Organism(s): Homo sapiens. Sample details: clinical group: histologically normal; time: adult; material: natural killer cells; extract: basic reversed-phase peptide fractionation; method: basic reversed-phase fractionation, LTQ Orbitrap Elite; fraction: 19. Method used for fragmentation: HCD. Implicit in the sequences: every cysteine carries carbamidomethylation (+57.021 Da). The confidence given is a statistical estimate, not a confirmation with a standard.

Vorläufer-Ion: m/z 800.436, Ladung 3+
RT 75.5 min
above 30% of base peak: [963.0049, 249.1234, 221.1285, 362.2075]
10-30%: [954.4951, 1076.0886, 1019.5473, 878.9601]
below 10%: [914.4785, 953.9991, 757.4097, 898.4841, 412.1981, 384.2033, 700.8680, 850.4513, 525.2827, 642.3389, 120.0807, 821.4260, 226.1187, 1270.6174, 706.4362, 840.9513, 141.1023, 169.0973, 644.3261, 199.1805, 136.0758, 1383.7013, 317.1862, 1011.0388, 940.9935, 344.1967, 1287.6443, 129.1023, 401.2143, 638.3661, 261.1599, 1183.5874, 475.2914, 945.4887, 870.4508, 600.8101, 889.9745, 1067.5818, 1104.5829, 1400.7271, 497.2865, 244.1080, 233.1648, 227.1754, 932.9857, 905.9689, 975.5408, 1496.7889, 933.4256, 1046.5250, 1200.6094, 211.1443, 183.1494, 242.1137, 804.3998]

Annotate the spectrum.
y3 +RPE = 401.21; y6 +TYR = 821.43; y9 +HLE = 1200.61; y9 2+ = 600.81; y10 +S = 1287.64; y10 2+ = 644.33; y11 +L = 1400.73; y11 2+ = 700.87; y12 2+ +I = 757.41; y13 2+ +W = 850.45; y14 2+ +G = 878.96; y15 2+ +A = 914.48; y16 2+ +P = 963.00; y17 2+ +L = 1019.55; y18 2+ +L = 1076.09; b2 +TF = 249.12; b3 +L = 362.21; b4 +L = 475.29; y6-NH3 = 804.40; y8-NH3 = 1046.53; y9-NH3 = 1183.59; y10-NH3 = 1270.62; y11-NH3 = 1383.70; y12-NH3 = 1496.79; y14-NH3 2+ = 870.45; y15-NH3 2+ = 905.97; y16-H2O 2+ = 954.00; y16-NH3 2+ = 954.50; y17-NH3 2+ = 1011.04; y18-NH3 2+ = 1067.58; b3-H2O = 344.20; a2 = 221.13; internal PA-CO = 141.10; internal PA = 169.10; internal LP-CO = 183.15; internal LL-CO = 199.18; internal LP = 211.14; internal PAG = 226.12; internal LL = 227.18; internal FL-CO = 233.16; internal GW = 244.11; internal FL = 261.16; internal PAGW = 412.20; internal PAGWI = 525.28; internal PAGWIL = 638.37; Imm-F = 120.08; Imm-Y = 136.08

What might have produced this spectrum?
  TFLLPAGWILSHLETYRRPE (0.99)

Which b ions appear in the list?
b2, b3 and b4.

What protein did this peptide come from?
Cytochrome c oxidase subunit 8A, mitochondrial (COX8A, P10176), residues 50 to 69.

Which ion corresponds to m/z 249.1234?
The signal at m/z 249.1234 is annotated b2: the first 2 residues (TF), charge 1+.